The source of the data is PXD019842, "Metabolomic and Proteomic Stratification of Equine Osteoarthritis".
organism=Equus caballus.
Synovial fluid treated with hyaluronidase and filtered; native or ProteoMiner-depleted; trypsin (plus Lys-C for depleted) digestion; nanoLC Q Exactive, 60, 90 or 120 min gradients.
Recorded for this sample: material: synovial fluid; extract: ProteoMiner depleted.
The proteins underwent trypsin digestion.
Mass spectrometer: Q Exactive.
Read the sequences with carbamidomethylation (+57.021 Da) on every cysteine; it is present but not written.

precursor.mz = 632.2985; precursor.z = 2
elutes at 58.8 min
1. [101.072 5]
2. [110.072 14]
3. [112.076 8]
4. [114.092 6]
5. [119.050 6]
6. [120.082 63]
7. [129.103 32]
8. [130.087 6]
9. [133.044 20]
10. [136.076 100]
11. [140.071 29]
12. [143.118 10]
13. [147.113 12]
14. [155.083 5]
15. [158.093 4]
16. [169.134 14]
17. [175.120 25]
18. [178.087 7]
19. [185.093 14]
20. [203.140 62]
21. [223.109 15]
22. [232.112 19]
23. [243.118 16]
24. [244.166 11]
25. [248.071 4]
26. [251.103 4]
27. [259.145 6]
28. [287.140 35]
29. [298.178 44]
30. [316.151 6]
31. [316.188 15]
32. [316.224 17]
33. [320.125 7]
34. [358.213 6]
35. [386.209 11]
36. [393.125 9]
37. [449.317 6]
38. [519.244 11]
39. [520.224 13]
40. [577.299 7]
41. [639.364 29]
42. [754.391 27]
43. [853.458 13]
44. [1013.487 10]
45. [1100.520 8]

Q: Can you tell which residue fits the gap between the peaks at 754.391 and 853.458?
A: Taking the difference yields 99.067, in agreement with valine (V), residue mass 99.068.

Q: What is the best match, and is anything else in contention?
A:
* YSCVDGFFLR	99%

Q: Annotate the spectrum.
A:
  136.076 Imm-Y
  120.082 Imm-F
  639.364 y5
  754.391 y6
  175.120 y1
  133.044 Imm-C(cam)
  223.109 a2
  853.458 y7
  1013.487 y8
  393.125 b3-H2O
  1100.520 y9
  320.125 internal DGF
  251.103 b2
  158.093 y1-NH3

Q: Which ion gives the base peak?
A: At m/z 136.076: Imm-Y, corresponding to the immonium ion of tyrosine.

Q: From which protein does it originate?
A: Sushi, von Willebrand factor type A, EGF and pentraxin domain-containing protein 1 (SVEP1, F6Z058), residues 2405 to 2414.

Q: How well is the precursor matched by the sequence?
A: The error is +5.6 ppm, given a calculated m/z of 632.2950.